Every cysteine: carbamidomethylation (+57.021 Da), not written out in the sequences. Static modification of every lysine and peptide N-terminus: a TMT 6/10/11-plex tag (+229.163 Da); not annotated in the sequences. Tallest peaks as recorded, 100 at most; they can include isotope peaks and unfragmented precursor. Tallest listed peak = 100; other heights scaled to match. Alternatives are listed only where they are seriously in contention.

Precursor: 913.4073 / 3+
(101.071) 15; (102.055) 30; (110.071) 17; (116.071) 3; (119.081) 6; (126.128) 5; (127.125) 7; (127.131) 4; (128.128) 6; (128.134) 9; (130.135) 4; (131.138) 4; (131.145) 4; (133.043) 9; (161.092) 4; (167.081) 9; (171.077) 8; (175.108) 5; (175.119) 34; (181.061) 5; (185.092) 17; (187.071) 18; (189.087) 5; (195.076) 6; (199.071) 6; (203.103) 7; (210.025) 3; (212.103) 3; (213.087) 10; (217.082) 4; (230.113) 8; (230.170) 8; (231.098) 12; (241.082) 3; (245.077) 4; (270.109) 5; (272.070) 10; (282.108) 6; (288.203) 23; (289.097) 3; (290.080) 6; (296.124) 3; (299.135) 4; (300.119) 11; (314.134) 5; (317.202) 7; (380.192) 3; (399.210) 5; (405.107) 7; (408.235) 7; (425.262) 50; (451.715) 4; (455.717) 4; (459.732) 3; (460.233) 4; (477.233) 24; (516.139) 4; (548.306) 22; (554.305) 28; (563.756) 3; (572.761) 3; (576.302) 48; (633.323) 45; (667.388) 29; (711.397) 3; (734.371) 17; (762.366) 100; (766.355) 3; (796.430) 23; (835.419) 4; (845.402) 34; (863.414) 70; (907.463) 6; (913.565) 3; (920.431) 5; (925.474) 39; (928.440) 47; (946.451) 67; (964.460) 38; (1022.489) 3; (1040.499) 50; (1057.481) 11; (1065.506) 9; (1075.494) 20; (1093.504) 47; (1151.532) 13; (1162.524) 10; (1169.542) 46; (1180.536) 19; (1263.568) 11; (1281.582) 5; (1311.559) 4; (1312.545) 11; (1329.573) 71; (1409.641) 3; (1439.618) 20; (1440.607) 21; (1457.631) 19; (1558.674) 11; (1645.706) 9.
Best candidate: SCVGETTESTQCEDEELEHLR
Chance of being right: 99%
PTMs: only the fixed ones
Mass error: -0.3 ppm
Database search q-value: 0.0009
Observed mass: 2737.200 Da
Order not shown by the fragments: none
Peak labels: Q immonium at 101.071; E immonium at 102.055; H immonium at 110.071; tag reporter at 126.128; tag reporter at 127.125; tag reporter at 127.131; tag reporter at 128.128; tag reporter at 128.134; tag reporter at 130.135; tag reporter at 131.138; tag reporter at 131.145; C(cam) immonium at 133.043; ST-CO internal at 161.092; ST-H2O internal at 171.077; TT-CO internal at 175.108; y(1) at 175.119; TT-H2O internal at 185.092; GE internal at 187.071; ST internal at 189.087; ES-H2O internal at 199.071; TT internal at 203.103; TQ-H2O internal at 212.103; ET-H2O internal at 213.087; ES internal at 217.082; TQ internal at 230.113; intact tag at 230.170; ET internal at 231.098; ED internal at 245.077; CE-H2O internal at 272.070; y(2) at 288.203; QC internal at 289.097; CE internal at 290.080; b(1) at 317.202; LEH internal at 380.192; CED internal at 405.107; y(3)-NH3 at 408.235; y(3) at 425.262; b(2) at 477.233; a(3) at 548.306; y(4) at 554.305; b(3) at 576.302; b(4) at 633.323; y(5) at 667.388; a(5) at 734.371; b(5) at 762.366; y(6) at 796.430; a(6) at 835.419; b(6)-H2O at 845.402; b(6) at 863.414; y(7)-H2O at 907.463; y(7) at 925.474; b(7)-H2O at 946.451; b(7) at 964.460; y(8)-H2O at 1022.489; y(8) at 1040.499; a(8) at 1065.506; b(8)-H2O at 1075.494; b(8) at 1093.504; y(9)-H2O at 1151.532; b(9)-H2O at 1162.524; y(9) at 1169.542; b(9) at 1180.536; b(10)-H2O at 1263.568; b(10) at 1281.582; y(10)-H2O at 1311.559; y(10)-NH3 at 1312.545; y(10) at 1329.573; b(11) at 1409.641; y(11)-H2O at 1439.618; y(11)-NH3 at 1440.607; y(11) at 1457.631; y(12) at 1558.674; y(13) at 1645.706

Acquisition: This sample is of Homo sapiens origin. Recorded for this sample: material: esophageal biopsy; multiplexed: Barrett's esophagus, paired adjacent normal and non-Barrett's control biopsies. Digest: trypsin. MS instrument: Q Exactive HF-X. Note that fragments of known charge are reported as if singly charged.